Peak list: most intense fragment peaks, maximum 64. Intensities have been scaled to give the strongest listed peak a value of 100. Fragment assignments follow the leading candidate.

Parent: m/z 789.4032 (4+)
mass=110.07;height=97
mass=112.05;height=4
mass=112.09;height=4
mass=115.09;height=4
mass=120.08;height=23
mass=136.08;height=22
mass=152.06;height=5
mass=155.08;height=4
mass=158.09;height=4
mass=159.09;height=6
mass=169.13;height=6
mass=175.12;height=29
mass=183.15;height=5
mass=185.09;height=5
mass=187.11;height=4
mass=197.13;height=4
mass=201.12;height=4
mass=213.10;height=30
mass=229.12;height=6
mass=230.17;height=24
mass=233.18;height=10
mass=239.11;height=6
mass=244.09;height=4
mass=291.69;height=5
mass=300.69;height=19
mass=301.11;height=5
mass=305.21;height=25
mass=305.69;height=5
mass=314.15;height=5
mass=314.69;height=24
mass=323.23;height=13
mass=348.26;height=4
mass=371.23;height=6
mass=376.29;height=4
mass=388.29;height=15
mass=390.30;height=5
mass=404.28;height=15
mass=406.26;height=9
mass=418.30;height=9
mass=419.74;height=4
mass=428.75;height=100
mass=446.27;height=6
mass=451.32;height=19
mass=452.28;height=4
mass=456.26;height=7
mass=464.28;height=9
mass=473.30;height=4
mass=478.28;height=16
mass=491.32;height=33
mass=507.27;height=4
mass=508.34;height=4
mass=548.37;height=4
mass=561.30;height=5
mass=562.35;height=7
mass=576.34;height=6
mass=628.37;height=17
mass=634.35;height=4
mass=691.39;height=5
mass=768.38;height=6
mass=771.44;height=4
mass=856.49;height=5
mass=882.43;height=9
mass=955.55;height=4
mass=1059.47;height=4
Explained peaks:
| m/z | ion |
|---|---|
| 110.07 | immonium H |
| 120.08 | immonium F |
| 201.12 | ID-CO internal |
| 213.10 | y2 |
| 229.12 | ID internal |
| 239.11 | TH internal |
| 305.21 | whole tag |
| 305.69 | b3-H2O(2+) |
| 314.15 | y3 |
| 314.69 | b3(2+) |
| 371.23 | b4(2+) |
| 376.29 | a1 |
| 404.28 | b1 |
| 419.74 | b5-H2O(2+) |
| 428.75 | b5(2+) |
| 473.30 | b2-H2O |
| 478.28 | b6(2+) |
| 491.32 | b2 |
| 576.34 | b8-H2O(2+) |
| 628.37 | b3 |
| 856.49 | b5 |
| 955.55 | b6 |
Call: [+304.2071]-VSHIDVITAEM[+15.9949]AK[+304.2071]DFVEDDTTHG
Conf.: 0.90
Molecular formula: C124[13C]14H218N30[15N]4O47S
Explained intensity: 57%
Cleavages seen: 8 of 22
Neutral mass: 3153.584 Da

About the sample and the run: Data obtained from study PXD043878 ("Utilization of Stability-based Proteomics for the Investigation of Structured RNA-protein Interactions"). Sample from Homo sapiens. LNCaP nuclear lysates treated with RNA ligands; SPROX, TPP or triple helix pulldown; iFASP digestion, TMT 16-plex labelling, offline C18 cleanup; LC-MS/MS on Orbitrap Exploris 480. Sample conditions: strain: LNCaP; material: nuclear lysate. Proteolysis: trypsin. For these measurements the instrument was Orbitrap Exploris 480 and fragmentation was done by HCD.